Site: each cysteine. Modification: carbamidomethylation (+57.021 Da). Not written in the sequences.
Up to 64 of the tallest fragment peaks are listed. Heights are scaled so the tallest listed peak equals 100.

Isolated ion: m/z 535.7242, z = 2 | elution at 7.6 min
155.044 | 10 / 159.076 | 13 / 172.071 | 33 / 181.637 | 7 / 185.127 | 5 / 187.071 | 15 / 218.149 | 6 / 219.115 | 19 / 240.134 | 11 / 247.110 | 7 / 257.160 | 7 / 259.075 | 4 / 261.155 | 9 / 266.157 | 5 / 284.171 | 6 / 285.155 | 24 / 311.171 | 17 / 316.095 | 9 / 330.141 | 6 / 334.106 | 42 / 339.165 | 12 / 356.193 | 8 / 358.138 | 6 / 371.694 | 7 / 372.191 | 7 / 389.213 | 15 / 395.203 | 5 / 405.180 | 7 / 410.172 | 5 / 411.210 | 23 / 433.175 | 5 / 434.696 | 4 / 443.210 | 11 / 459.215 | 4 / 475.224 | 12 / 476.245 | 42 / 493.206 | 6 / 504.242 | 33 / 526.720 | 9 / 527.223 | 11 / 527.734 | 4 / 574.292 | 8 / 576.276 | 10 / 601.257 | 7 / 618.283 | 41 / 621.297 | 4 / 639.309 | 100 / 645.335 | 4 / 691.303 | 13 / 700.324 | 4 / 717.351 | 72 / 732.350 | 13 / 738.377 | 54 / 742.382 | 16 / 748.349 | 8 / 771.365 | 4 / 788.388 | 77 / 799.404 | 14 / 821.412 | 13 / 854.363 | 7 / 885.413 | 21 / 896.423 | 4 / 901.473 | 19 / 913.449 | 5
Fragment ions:
y2: 284.171
y3-H2O: 395.203
precursor-H2O++: 526.720
precursor-H2O++ M+1: 527.223
y4: 576.276
y5: 691.303
y6: 854.363
Sequence: ESYDYEHK
Match probability: 90%
Runners-up: n/a
Mods: none
Monoisotopic mass: 1069.4353 Da
Mass error: -1.3 ppm
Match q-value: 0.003
Protein match: ATP-dependent permease PDR15 (PDR15, Q04182)
Order not shown by the fragments: E1-S2, Y5-E6, H7-K8
Probably co-isolated: GEM(+15.99)VYSGNAK/2 at m/z 536.24, with b2 187.071, y2 218.149, b3 334.106, y4 389.213, b4 433.175, y5 476.245, y6 639.309, y7 738.377, y8 885.413

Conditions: The sample comes from Saccharomyces cerevisiae. Experimental condition: strain: BY4741; material: isolated vacuoles; genotype: vps35 deletion; time: stationary phase. Proteins were digested with trypsin. Which instrument and fragmentation? Orbitrap Eclipse and HCD.